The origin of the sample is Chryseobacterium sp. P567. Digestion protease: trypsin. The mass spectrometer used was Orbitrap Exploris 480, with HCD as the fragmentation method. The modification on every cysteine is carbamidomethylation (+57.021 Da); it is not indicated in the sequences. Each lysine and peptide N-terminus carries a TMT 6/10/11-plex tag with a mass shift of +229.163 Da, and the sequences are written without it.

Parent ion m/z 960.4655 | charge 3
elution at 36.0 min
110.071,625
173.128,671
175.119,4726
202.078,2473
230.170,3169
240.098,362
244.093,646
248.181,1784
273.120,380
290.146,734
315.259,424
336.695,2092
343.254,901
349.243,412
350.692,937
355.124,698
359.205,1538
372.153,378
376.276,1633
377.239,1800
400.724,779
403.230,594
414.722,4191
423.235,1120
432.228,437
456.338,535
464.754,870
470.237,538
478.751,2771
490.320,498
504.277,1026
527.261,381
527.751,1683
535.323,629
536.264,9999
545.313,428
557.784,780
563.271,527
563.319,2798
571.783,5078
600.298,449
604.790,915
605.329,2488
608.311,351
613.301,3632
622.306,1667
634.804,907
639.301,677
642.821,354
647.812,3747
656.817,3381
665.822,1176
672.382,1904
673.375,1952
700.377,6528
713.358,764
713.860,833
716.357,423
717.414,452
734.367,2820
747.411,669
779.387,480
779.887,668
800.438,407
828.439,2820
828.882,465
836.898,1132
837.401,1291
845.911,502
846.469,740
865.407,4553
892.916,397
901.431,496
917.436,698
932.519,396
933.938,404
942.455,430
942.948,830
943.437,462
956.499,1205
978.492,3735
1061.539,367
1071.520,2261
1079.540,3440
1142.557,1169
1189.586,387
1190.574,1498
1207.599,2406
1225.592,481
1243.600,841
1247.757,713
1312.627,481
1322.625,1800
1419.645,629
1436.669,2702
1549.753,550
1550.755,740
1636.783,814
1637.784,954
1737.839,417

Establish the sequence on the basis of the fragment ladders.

For precursor m/z 960.4655 and charge 3+: neutral mass 2878.375 Da.

Reading the y ions from the C-terminus, with water plus a proton (19.018) as the start:
y1 175.119: +156.101 = R
y2 290.146: +115.027 = D
y3 403.230: +113.084 = L/I
y4 504.277: +101.047 = T
y5 605.329: +101.052 = T
y6 734.367: +129.038 = E
y7 865.407: +131.040 = M
y8 978.492: +113.085 = L/I
y9 1079.540: +101.048 = T
y10 1207.599: +128.059 = Q
y11 1322.625: +115.026 = D
y12 1436.669: +114.044 = N
y13 1549.753: +113.084 = L/I
y14 1636.783: +87.030 = S
y15 1737.839: +101.056 = T
From the final y ion to the whole peptide (MH+): 1141.54 = an unresolved gap

b ions, from the N-terminus, starting at a proton (1.007):
b1 377.239: +376.232 = F with the terminal +229.16
b2 563.319: +186.080 = W
b3 700.377: +137.058 = H
b4 828.439: +128.062 = Q
b5 956.499: +128.060 = Q
b6 1071.520: +115.021 = D
b7 1142.557: +71.037 = A
b8 1243.600: +101.043 = T

So the match is FWHQQDATSLNDQTLMETTLDR, and its mass works out to 2878.376 Da. The steps do not tell L from I, so the letters chosen there are not shown by the ladders.

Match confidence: firm, 99%
Assignments: Imm-H (110.07), y(1) (175.12), whole tag (230.17), internal-QD (244.09), y(2)-NH3 (273.12), y(2) (290.15), a(1) (349.24), b(3)++ (350.69), internal-QQD (372.15), b(1) (377.24), y(3) (403.23), b(4)++ (414.72), b(5)-NH3++ (470.24), b(5)++ (478.75), y(4) (504.28), b(6)-H2O++ (527.26), b(6)-NH3++ (527.75), a(2) (535.32), b(6)++ (536.26), b(7)-NH3++ (563.27), b(2) (563.32), b(7)++ (571.78), y(5) (605.33), b(8)-H2O++ (613.30), b(8)++ (622.31), b(9)-H2O++ (656.82), b(9)++ (665.82), a(3) (672.38), b(3) (700.38), b(10)-H2O++ (713.36), b(10)-H2O++ iso1 (713.86), y(6)-H2O (716.36), y(6) (734.37), b(11)++ (779.39), b(11)++ iso1 (779.89), a(4) (800.44), b(4) (828.44), b(12)++ (836.90), b(12)++ iso1 (837.40), y(7) (865.41), b(14)-H2O++ (942.46), b(14)-NH3++ (942.95), b(5) (956.50), y(8) (978.49), y(9)-H2O (1061.54), b(6) (1071.52), y(9) (1079.54), b(7) (1142.56), y(10)-H2O (1189.59), y(10)-NH3 (1190.57), y(10) (1207.60), b(8)-H2O (1225.59), b(8) (1243.60), b(9)-H2O (1312.63), y(11) (1322.63), y(12)-NH3 (1419.65), y(12) (1436.67), y(13) (1549.75), y(13) iso1 (1550.76), y(14) (1636.78), y(14) iso1 (1637.78), y(15) (1737.84)